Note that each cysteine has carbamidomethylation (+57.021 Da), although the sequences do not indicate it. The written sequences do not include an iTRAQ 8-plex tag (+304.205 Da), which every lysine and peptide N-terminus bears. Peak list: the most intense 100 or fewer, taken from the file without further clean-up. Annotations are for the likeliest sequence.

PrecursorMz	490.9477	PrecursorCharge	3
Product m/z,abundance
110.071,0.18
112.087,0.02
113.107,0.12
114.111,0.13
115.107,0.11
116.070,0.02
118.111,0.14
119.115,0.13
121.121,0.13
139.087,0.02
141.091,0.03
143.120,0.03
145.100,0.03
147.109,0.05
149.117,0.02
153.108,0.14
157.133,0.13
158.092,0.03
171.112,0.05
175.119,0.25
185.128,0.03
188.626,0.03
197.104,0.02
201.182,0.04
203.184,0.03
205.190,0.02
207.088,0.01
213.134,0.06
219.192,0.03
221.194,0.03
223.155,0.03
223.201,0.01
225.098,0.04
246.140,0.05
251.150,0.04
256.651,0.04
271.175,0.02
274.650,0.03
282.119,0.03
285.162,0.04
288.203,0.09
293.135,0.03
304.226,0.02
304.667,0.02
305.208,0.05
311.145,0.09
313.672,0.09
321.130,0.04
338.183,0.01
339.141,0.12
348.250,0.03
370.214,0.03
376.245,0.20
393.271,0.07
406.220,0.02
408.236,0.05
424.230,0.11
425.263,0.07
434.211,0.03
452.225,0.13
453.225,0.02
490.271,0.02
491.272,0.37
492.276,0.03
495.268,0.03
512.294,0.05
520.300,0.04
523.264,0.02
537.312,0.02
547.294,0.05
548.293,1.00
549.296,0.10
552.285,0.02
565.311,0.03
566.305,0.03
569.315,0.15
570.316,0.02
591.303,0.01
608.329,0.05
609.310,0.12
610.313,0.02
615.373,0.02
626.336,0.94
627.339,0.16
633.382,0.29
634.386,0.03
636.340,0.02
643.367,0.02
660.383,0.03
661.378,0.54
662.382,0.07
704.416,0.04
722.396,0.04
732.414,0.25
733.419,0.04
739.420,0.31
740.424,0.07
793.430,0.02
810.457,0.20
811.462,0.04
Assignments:
- y1 +R, 175.119
- y2 +L, 288.203
- y3 +H, 425.263
- y3^2, 213.134
- y4 +S, 512.294
- y4^2, 256.651
- y5 +G, 569.315
- y5^2, 285.162
- y6 +G, 626.336
- y6^2, 313.672
- y7 +L, 739.420
- y7^2, 370.214
- y8 +A, 810.457
- b1 +A, 376.245
- b3 +DG, 548.293
- b4 +L, 661.378
- b5 +A, 732.414
- y1-NH3, 158.092
- y2-NH3, 271.175
- y3-NH3, 408.236
- y4-NH3, 495.268
- y5-NH3, 552.285
- y6-H2O, 608.329
- y6-NH3, 609.310
- y6-H2O^2, 304.667
- y7-NH3, 722.396
- y8-NH3, 793.430
- b4-H2O, 643.367
- a3, 520.300
- a4, 633.382
- LA-CO internal, 157.133
- GL internal, 171.112
- LA internal, 185.128
- SH-CO internal, 197.104
- SH-H2O internal, 207.088
- HL-CO internal, 223.155
- SH internal, 225.098
- HL internal, 251.150
- GSH internal, 282.119
- SHL internal, 338.183
- GGSH internal, 339.141
- H immonium, 110.071
- R-NH3 immonium, 112.087
- reporter ion, 113.107
- reporter ion, 114.111
- reporter ion, 115.107
- reporter ion, 118.111
- reporter ion, 119.115
- reporter ion, 121.121
- b3 M+1, 549.296
- y5 M+1, 570.316
- y6-NH3 M+1, 610.313
- y6 M+1, 627.339
- a4 M+1, 634.386
- b4 M+1, 662.382
- b5 M+1, 733.419
- y7 M+1, 740.424
- y8 M+1, 811.462
Ranked matches:
1. ADGLALGGSHLR (almost certain, 99%)
Mods: only the fixed ones | Chemical formula: C56[13C]7H107N20[15N]O19 | Monoisotopic mass: 1469.8257 Da | Precursor mass error: -3.0 ppm | Matched intensity: 79% | Bonds covered: 10 of 11 | Order not shown by the fragments: D2-G3

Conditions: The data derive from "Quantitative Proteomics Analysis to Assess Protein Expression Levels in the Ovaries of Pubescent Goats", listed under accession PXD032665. Species: Capra hircus. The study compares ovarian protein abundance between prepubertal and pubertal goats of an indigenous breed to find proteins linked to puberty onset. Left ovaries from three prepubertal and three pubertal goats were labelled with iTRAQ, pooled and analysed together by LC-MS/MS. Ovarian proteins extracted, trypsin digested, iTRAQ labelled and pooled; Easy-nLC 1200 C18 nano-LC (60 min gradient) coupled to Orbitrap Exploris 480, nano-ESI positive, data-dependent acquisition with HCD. The enzyme used for digestion was trypsin.